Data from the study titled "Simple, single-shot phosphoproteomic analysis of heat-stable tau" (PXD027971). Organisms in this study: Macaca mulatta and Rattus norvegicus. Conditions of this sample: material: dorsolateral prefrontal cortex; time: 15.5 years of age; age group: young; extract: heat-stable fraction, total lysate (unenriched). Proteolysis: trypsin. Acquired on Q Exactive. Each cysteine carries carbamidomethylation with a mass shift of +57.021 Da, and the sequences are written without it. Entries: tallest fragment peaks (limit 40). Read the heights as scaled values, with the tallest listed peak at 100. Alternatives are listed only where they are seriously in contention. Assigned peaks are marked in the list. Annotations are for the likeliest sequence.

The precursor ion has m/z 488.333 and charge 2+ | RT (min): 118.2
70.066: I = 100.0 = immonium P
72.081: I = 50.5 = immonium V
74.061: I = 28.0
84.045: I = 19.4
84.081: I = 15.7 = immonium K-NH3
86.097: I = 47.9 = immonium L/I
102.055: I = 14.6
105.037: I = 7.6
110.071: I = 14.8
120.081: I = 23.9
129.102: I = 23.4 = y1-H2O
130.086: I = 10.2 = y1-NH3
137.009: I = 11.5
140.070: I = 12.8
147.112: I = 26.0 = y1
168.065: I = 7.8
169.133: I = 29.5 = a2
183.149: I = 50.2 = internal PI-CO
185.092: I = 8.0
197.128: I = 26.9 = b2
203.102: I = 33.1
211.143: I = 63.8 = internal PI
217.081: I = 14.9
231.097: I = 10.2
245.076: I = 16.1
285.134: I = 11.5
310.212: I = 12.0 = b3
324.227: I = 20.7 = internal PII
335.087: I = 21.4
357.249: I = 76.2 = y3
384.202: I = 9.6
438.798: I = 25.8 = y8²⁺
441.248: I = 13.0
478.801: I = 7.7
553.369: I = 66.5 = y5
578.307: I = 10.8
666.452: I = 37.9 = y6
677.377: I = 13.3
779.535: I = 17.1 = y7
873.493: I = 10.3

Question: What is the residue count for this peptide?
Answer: 9 residues long.

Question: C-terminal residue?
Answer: K (lysine).

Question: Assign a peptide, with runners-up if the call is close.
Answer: VPIIPVPLK (99%)

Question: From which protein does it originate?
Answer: Microtubule associated protein 6 (MAP6, A0A5F8AFI8, Macaca mulatta), residues 729 to 737 (shared; other genes: 1).